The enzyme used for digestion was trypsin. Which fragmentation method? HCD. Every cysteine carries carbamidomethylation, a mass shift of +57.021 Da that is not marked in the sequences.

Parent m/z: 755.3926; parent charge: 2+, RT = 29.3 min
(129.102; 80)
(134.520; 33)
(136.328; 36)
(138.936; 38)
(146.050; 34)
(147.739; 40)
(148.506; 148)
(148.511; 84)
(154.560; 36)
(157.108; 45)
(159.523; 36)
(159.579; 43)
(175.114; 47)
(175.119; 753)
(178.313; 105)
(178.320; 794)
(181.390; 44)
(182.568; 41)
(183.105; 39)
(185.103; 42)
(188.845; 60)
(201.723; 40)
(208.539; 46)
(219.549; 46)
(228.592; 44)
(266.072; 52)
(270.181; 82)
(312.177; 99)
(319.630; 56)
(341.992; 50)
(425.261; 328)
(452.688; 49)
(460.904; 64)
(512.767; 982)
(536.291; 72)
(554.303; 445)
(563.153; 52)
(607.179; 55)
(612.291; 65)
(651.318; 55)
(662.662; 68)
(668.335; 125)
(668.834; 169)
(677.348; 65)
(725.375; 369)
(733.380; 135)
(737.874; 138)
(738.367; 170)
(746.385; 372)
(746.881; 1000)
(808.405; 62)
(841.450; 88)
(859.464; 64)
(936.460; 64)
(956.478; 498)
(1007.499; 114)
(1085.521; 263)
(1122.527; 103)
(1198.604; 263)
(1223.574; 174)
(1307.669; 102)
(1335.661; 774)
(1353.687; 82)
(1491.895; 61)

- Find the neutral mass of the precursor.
  The neutral mass is 1508.771 Da, from (m/z − 1.00728) × 2.

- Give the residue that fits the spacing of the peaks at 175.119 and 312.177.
  gap=137.058; residue=histidine (H); residue mass=137.059

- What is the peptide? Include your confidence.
    GVLTDAQRDELHR | 99%

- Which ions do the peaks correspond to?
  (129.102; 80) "a2"
(134.520; 33) "?"
(136.328; 36) "?"
(138.936; 38) "?"
(146.050; 34) "?"
(147.739; 40) "?"
(148.506; 148) "?"
(148.511; 84) "?"
(154.560; 36) "?"
(157.108; 45) "y1-H2O"
(159.523; 36) "?"
(159.579; 43) "?"
(175.114; 47) "?"
(175.119; 753) "y1"
(178.313; 105) "?"
(178.320; 794) "?"
(181.390; 44) "?"
(182.568; 41) "?"
(183.105; 39) "?"
(185.103; 42) "?"
(188.845; 60) "?"
(201.723; 40) "?"
(208.539; 46) "?"
(219.549; 46) "?"
(228.592; 44) "?"
(266.072; 52) "?"
(270.181; 82) "b3"
(312.177; 99) "y2"
(319.630; 56) "?"
(341.992; 50) "?"
(425.261; 328) "y3"
(452.688; 49) "?"
(460.904; 64) "?"
(512.767; 982) "y8++"
(536.291; 72) "y4-H2O"
(554.303; 445) "y4"
(563.153; 52) "?"
(607.179; 55) "?"
(612.291; 65) "y10-NH3++"
(651.318; 55) "y5-H2O"
(662.662; 68) "?"
(668.335; 125) "b12++"
(668.834; 169) "y11-NH3++"
(677.348; 65) "y11++"
(725.375; 369) "?"
(733.380; 135) "?"
(737.874; 138) "?"
(738.367; 170) "?"
(746.385; 372) "precursor-H2O++"
(746.881; 1000) "precursor-NH3++"
(808.405; 62) "y6-NH3"
(841.450; 88) "b8"
(859.464; 64) "?"
(936.460; 64) "y7-NH3"
(956.478; 498) "b9"
(1007.499; 114) "y8-NH3"
(1085.521; 263) "b10"
(1122.527; 103) "y9-NH3"
(1198.604; 263) "b11"
(1223.574; 174) "y10-NH3"
(1307.669; 102) "a12"
(1335.661; 774) "b12"
(1353.687; 82) "y11"
(1491.895; 61) "?"

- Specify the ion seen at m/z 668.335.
  The ion at m/z 668.335 is b12++, corresponding to the first 12 residues (GVLTDAQRDELH), charge 2+.